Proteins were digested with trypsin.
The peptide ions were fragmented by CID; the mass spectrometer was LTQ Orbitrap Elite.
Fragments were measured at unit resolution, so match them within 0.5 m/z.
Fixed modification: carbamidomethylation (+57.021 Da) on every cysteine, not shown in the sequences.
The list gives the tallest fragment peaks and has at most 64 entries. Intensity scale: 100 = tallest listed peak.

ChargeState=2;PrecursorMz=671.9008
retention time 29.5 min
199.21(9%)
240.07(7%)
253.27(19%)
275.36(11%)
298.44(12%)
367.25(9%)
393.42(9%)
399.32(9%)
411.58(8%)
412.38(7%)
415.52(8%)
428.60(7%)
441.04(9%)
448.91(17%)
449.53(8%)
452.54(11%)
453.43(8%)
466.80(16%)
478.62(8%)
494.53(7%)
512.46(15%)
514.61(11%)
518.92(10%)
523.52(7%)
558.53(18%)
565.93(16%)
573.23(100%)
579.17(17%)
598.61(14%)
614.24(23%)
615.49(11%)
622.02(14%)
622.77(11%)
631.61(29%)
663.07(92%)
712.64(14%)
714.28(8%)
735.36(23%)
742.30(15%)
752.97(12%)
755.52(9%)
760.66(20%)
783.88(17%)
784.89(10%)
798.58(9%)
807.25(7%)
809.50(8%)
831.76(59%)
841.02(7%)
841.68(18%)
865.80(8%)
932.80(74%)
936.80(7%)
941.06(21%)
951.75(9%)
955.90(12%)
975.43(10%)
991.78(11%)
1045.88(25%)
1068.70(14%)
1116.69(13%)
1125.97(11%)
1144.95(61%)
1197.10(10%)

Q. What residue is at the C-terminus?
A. Lysine [K].

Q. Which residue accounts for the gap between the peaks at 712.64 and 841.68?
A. Taking the difference yields 129.04, in agreement with glutamate (E), residue mass 129.04.

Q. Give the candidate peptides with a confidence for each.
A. VVVLTAEEVQKK (prob. 0.99)

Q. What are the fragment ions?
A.
b2 199.21
y2 275.36
b3 298.44
b4-H2O 393.42
b4 411.58
b5-H2O 494.53
b5 512.46
y9^2 523.52
y10^2 573.23
y11^2 622.77
y5 631.61
precursor-H2O^2 663.07
b7 712.64
y6 760.66
y7 831.76
b8 841.68
y8 932.80
y9 1045.88
b10 1068.70
y10 1144.95
b11 1197.10

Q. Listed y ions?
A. y2, y5, y6, y7, y8, y9, y10 and y11.

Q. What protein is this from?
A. Patellin-1 (PATL1, Q56WK6), residues 84 to 95; it is shared, with other genes numbering 4.

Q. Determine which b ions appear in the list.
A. b2, b3, b4, b5, b7, b8, b10 and b11.